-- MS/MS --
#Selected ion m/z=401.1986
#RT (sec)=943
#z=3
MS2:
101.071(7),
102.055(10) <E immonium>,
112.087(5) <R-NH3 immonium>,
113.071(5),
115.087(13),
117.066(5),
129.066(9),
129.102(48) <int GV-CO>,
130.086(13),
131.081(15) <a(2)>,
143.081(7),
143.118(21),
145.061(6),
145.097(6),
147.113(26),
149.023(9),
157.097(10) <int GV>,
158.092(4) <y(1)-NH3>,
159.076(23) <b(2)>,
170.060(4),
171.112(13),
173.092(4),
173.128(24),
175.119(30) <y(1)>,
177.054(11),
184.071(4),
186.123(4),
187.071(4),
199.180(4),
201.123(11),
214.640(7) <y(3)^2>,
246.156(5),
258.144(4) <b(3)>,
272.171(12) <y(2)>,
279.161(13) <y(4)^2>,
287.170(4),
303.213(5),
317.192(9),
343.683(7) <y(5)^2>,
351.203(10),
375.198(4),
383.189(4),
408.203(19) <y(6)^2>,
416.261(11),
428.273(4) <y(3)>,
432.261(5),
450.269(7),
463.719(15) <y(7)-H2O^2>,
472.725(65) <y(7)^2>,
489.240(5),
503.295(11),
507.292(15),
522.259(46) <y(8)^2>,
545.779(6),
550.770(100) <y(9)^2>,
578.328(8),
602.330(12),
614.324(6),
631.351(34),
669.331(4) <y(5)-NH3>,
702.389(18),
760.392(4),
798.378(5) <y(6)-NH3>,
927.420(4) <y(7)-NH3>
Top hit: TGVEEEERPR
Est. probability: 0.99
Modified residues: none | Precursor error: +0.4 ppm | Explained intensity: 53% | Bond coverage: 9 of 9 | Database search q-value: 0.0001 | Precursor neutral mass: 1200.574 Da

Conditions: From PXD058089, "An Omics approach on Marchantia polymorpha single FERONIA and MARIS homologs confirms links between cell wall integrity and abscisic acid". The sample is from Marchantia polymorpha. Proteins were subjected to digestion with trypsin. The measurements used Q Exactive Plus as the mass spectrometer and HCD for fragmentation.